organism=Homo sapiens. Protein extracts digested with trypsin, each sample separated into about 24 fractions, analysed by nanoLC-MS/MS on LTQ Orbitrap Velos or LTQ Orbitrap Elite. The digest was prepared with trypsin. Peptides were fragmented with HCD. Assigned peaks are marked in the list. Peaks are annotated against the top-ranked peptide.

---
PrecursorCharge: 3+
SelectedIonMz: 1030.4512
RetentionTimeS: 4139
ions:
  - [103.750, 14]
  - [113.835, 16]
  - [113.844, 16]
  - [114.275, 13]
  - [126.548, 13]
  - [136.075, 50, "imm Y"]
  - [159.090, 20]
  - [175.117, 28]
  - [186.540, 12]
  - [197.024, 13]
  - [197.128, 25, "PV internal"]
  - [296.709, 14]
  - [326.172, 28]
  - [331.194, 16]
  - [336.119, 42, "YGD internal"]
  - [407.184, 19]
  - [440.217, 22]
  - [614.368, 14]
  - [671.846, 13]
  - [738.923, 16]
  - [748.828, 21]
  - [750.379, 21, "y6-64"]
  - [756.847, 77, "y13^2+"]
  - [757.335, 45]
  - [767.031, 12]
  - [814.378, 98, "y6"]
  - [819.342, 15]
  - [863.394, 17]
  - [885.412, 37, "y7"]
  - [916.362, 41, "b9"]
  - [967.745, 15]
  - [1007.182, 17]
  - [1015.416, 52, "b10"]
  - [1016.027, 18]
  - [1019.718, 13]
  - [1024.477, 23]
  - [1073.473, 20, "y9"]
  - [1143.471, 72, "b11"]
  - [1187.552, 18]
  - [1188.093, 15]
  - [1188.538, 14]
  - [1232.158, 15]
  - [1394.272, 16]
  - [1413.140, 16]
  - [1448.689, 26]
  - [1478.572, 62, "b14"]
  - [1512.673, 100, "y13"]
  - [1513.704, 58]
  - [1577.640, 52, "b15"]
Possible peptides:
  SPVDESGDEVQYGDVPVENGMAPFFEM[+15.9949]K	0.90
Mods: oxidation on M27
Chemical formula: C134H197N31O49S2
Explained intensity: 53%
Source protein: Palladin (PALLD, Q8WX93)
Protein positions: 979-1006